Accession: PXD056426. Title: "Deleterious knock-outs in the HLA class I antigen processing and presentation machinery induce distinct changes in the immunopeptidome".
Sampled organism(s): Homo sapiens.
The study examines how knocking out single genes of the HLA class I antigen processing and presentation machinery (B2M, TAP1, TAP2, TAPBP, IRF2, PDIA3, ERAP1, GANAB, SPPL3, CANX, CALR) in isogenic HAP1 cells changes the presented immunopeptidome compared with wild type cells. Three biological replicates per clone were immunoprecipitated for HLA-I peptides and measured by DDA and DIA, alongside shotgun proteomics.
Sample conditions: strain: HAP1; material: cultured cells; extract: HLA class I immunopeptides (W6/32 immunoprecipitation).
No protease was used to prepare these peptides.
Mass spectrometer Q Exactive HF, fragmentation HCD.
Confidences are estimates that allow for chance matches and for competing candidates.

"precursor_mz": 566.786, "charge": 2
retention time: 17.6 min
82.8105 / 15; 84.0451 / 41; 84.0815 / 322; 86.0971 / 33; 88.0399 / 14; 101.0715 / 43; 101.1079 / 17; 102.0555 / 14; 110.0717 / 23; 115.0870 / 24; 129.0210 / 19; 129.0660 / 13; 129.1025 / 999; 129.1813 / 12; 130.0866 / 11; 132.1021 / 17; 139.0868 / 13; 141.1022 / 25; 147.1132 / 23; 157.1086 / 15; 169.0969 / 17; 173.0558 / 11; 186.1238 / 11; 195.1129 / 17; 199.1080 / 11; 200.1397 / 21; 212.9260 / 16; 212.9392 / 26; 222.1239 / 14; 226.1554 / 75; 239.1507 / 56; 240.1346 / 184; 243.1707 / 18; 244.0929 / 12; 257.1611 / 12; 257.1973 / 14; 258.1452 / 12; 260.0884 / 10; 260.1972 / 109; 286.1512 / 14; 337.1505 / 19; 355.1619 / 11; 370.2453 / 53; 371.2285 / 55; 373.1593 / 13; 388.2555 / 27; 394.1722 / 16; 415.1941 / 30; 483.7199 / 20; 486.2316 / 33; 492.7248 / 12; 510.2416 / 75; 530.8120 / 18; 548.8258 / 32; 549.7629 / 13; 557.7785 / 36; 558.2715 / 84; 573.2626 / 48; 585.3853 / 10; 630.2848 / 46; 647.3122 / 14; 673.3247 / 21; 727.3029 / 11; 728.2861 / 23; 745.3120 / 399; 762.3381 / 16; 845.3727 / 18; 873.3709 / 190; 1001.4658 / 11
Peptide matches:
* REEASGDQKL (secure, 99%)
Mods: none | Formula: C45H77N15O19 | Cleavages seen: 8 of 9 | Source protein: RE1-silencing transcription factor (REST, Q13127) | Residues: 873-882 | Species: Homo sapiens | Precursor neutral mass: 1131.557 Da | Residues whose order the peaks leave open: R1-E2
Fragment annotation: 745.3120 -> b7 | 84.0815 -> immonium K-NH3 | 873.3709 -> b8 | 260.1972 -> y2 | 558.2715 -> precursor-NH3 2+ | 371.2285 -> y3-NH3 | 370.2453 -> y3-H2O | 573.2626 -> b5 | 630.2848 -> b6 | 101.0715 -> immonium Q | 84.0451 -> immonium E-H2O | 557.7785 -> precursor-H2O 2+ | 86.0971 -> immonium L/I | 486.2316 -> b4 | 415.1941 -> b3 | 388.2555 -> y3 | 728.2861 -> b7-NH3 | 845.3727 -> a8 | 243.1707 -> y2-NH3 | 101.1079 -> immonium K | 132.1021 -> y1 | 102.0555 -> immonium E | 286.1512 -> b2 | 88.0399 -> immonium D | 373.1593 -> b7 2+ | 492.7248 -> b9-NH3 2+ | 727.3029 -> b7-H2O | 1001.4658 -> b9 | 260.0884 -> internal-SGD